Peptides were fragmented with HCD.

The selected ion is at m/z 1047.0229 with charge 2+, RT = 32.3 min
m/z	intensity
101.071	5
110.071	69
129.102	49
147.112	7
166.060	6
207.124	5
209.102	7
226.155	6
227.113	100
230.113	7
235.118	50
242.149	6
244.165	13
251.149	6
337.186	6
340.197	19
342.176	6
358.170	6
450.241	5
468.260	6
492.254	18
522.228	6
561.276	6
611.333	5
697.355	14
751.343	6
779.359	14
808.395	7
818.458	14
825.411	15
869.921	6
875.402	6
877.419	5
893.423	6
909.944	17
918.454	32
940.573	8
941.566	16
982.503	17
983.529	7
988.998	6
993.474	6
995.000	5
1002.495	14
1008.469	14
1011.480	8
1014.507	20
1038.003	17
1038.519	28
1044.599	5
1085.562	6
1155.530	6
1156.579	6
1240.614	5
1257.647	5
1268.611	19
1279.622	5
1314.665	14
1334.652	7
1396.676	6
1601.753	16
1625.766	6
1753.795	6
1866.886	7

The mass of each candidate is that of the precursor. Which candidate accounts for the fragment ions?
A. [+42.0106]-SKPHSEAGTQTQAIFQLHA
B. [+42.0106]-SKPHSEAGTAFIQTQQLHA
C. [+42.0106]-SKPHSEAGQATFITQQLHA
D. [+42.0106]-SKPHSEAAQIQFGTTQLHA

The answer is B. Ion matches (b and y): 13 for A, 20 for B, 15 for C and 12 for D.

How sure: 99%
What each peak is:
immonium Q: 101.071
immonium H: 110.071
int PH-CO: 207.124
y2-H2O: 209.102
y2: 227.113
int QT: 230.113
int PH: 235.118
int IQ: 242.149
int LH: 251.149
b3-H2O: 337.186
y3: 340.197
int QTQ: 358.170
y4-H2O: 450.241
y4: 468.260
b4: 492.254
int PHSEA: 522.228
b5-H2O: 561.276
y6: 697.355
b7: 779.359
y7-NH3: 808.395
y7: 825.411
y16^2+: 869.921
b16^2+: 877.419
y17-NH3^2+: 909.944
y17^2+: 918.454
y18^2+: 982.503
b18-H2O^2+: 993.474
b18^2+: 1002.495
b10: 1008.469
parent-H2O^2+: 1038.003
parent-NH3^2+: 1038.519
y9: 1085.562
b11: 1155.530
y10: 1156.579
y11-NH3: 1240.614
y11: 1257.647
b12: 1268.611
y12: 1314.665
b13: 1396.676
y15: 1601.753
b15: 1625.766
b17: 1866.886